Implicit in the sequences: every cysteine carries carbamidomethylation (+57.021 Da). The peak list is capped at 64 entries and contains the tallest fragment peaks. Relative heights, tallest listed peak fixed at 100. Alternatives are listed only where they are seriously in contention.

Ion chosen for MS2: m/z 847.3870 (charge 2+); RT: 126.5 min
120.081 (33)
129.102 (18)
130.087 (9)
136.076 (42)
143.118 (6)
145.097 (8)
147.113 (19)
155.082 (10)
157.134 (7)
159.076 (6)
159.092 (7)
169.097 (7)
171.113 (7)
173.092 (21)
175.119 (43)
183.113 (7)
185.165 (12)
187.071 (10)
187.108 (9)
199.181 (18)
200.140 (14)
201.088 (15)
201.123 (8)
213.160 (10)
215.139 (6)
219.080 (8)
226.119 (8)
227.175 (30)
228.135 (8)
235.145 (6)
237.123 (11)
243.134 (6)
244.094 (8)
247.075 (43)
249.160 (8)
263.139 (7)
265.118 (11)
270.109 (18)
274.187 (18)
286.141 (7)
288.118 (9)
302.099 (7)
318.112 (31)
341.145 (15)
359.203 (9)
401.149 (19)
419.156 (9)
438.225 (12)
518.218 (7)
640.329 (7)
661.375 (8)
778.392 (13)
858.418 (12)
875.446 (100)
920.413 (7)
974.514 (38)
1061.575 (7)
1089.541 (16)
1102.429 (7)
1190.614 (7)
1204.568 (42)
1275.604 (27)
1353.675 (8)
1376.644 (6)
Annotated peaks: 175.119: y1 +R, 274.187: y2 +V, 778.392: y6, 875.446: y7 +P, 438.225: y7++, 974.514: y8 +V, 1089.541: y9 +D, 1204.568: y10 +N[Deamidated], 1275.604: y11 +A, 1376.644: y12 +T, 247.075: b2 +MD, 318.112: b3 +A, 419.156: b4 +T, 858.418: y7-NH3, 401.149: b4-H2O, 219.080: a2, 145.097: internal AT-CO, 155.082: internal AT-H2O, 159.076: internal DA-CO, 173.092: internal AT, 187.071: internal DA, 270.109: internal DAT-H2O, 288.118: internal DAT, 302.099: internal AN[Deamidated]D, 120.081: imm(F)
Putative peptide: MDATAN[Deamidated]DVPPMFEVR [confident]
Elemental formula: C72H112N18O25S2; Error: +6.3 ppm; Cleavages seen: 10 of 14; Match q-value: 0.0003

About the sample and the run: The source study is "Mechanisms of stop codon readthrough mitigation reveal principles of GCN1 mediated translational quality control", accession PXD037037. Species in the dataset: Caenorhabditis elegans and Homo sapiens. Proteolytic enzyme: trypsin. Acquired on Q Exactive HF with HCD.